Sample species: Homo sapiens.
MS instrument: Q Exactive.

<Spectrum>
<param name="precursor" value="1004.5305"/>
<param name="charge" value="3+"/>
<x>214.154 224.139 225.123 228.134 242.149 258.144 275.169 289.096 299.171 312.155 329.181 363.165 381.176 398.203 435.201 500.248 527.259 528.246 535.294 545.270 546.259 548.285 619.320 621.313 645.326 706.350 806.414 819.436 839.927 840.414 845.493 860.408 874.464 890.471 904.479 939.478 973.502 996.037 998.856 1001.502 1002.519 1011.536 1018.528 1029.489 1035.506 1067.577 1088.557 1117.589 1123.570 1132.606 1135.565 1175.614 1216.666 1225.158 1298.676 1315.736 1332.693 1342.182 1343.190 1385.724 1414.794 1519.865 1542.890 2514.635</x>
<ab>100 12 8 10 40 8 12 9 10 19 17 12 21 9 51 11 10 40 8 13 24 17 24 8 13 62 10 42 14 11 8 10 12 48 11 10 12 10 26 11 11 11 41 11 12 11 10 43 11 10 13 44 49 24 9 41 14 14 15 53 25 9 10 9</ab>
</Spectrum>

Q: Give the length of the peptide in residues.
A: Its length is 27 residues.

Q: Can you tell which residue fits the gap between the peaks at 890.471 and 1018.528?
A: Observed difference: 128.057. Matching residue: glutamine (Q). Residue mass: 128.059.

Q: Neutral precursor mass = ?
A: Mass (neutral) 3010.570 Da, computed as (m/z − 1.00728) × 3.

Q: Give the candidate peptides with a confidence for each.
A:
* QISSFVSEISDEFKVVVVQAISALC[Carbamidomethyl]QK (0.99)

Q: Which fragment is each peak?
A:
- a2, 214.154
- b2-H2O, 224.139
- b2-NH3, 225.123
- internal VQ, 228.134
- b2, 242.149
- y2-NH3, 258.144
- y2, 275.169
- internal C[Carbamidomethyl]Q, 289.096
- internal VQA, 299.171
- b3-NH3, 312.155
- b3, 329.181
- b4-H2O, 398.203
- y3, 435.201
- b5-H2O, 545.270
- b5-NH3, 546.259
- y4, 548.285
- y5, 619.320
- b6-NH3, 645.326
- y6, 706.350
- y7, 819.436
- b15-H2O(2+), 839.927
- b15-NH3(2+), 840.414
- y15(2+), 845.493
- b8-H2O, 860.408
- y8, 890.471
- b17-NH3(2+), 939.478
- b9-H2O, 973.502
- p-NH3(3+), 998.856
- y9-NH3, 1001.502
- y18-NH3(2+), 1002.519
- y9, 1018.528
- y19(2+), 1067.577
- b20-NH3(2+), 1088.557
- y10, 1117.589
- y20-NH3(2+), 1123.570
- y21(2+), 1175.614
- y11, 1216.666
- y22(2+), 1225.158
- y23(2+), 1298.676
- y12, 1315.736
- y24(2+), 1342.182
- y25(2+), 1385.724
- y13, 1414.794
- y14, 1542.890

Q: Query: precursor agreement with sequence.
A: Theoretical m/z 1004.5301; mass error +0.4 ppm.

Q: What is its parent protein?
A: Coatomer subunit gamma-2 (COPG2, Q9UBF2), residues 363 to 389.